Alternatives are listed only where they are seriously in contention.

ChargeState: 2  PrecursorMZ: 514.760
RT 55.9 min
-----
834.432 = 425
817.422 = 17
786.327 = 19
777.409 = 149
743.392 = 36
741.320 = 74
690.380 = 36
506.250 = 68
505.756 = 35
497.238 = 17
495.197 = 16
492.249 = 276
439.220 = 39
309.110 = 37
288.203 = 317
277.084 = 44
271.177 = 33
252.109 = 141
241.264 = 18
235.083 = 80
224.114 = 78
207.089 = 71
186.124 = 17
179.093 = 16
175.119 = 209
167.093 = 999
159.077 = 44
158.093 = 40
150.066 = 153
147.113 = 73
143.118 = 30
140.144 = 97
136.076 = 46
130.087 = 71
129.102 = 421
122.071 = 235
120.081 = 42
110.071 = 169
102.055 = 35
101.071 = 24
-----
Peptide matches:
1. H[Carbamidomethyl]GSSSVELR, possible, 55%
2. [Carbamidomethyl]-HGSSSVELR, unlikely, 35%
Precursor neutral mass: 1027.505 Da
Fragment ions for the first candidate: {"Imm-E": 102.055, "Imm-H": 110.071, "y1-NH3": 158.093, "a1": 167.093, "y1": 175.119, "a2": 224.114, "b2": 252.109, "y2-NH3": 271.177, "y2": 288.203, "b5-H2O": 495.197, "p-H2O^2+": 505.756, "p-NH3^2+": 506.250, "y6": 690.380, "b7": 741.320, "y7": 777.409, "y8": 834.432}

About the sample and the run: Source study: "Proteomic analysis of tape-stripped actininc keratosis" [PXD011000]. Sample source (organism): Homo sapiens. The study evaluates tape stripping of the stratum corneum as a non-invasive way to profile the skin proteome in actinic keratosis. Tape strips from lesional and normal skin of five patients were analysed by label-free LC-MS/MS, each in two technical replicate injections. The sample: material: skin stratum corneum (tape strip); clinical group: normal skin. Digested with trypsin. Note that the data were acquired on Q Exactive with HCD fragmentation.